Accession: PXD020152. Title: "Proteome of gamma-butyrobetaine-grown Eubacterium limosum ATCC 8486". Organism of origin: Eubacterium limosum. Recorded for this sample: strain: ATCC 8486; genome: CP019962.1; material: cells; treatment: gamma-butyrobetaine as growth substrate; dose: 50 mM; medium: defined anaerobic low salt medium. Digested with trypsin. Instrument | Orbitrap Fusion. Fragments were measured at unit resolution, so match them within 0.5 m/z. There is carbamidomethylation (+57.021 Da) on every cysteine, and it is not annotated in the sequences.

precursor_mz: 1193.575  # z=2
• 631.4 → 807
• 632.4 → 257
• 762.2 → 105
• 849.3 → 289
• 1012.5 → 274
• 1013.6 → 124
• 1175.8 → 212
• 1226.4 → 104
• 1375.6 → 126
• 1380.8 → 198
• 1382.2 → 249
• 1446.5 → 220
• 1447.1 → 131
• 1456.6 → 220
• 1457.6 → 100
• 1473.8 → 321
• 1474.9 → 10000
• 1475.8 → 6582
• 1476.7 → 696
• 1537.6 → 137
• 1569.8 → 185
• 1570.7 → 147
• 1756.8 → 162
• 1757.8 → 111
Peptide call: EDINVFVLDTEVYSNTGGQASK (60%)
Neutral mass: 2385.135 Da
Peak assignments:
- y7-NH3, 631.4
- y7-NH3 13C, 632.4
- y9, 849.3
- y10, 1012.5
- y10 13C, 1013.6
- y14, 1456.6
- y14 13C, 1457.6
- b13, 1537.6